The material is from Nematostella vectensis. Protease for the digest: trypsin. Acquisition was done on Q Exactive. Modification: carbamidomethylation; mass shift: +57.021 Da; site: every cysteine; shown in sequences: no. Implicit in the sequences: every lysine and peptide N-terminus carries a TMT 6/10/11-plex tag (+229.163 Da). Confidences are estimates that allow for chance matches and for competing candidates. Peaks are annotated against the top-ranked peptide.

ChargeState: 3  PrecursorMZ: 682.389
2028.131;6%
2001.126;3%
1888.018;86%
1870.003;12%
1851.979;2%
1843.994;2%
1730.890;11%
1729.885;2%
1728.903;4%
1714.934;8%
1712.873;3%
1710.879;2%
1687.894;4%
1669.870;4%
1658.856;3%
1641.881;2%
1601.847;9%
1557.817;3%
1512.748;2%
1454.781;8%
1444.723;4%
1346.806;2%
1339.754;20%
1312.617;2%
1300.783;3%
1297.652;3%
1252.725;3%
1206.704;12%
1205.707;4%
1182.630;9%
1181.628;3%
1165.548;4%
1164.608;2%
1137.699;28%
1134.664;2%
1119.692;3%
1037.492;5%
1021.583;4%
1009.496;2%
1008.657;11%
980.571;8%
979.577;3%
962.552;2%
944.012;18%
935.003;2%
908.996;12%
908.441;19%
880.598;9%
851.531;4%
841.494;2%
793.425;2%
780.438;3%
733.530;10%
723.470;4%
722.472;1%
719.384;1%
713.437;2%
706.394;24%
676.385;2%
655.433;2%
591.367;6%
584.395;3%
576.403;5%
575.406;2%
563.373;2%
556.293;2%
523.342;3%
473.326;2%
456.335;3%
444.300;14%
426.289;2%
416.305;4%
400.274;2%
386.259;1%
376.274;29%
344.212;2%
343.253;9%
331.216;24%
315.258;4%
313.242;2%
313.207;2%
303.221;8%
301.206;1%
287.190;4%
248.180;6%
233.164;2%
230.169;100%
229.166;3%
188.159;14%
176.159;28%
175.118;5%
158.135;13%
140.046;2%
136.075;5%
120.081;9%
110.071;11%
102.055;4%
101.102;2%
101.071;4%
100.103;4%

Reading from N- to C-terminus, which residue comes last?
K = lysine.

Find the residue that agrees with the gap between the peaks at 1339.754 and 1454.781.
The gap comes to 115.027. The residue that fits is aspartate (D), residue mass 115.027.

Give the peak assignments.
* 101.071 = imm(Q)
* 102.055 = imm(E)
* 120.081 = imm(F)
* 230.169 = cleaved tag
* 303.221 = a1
* 331.216 = b1
* 376.274 = y1
* 416.305 = a2
* 426.289 = b2-H2O
* 444.300 = b2
* 563.373 = a3
* 591.367 = b3
* 676.385 = prec-H2O^3
* 706.394 = b4
* 719.384 = y8-NH3^2
* 733.530 = y2
* 793.425 = b5
* 880.598 = y3
* 1008.657 = y4
* 1009.496 = a7
* 1037.492 = b7
* 1119.692 = y5-H2O
* 1137.699 = y5
* 1165.548 = b8
* 1252.725 = y6
* 1312.617 = b9
* 1339.754 = y7
* 1454.781 = y8
* 1601.847 = y9
* 1641.881 = a10
* 1669.870 = b10
* 1714.934 = y10

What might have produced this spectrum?
TLFDSDEQFKK
ID confidence: high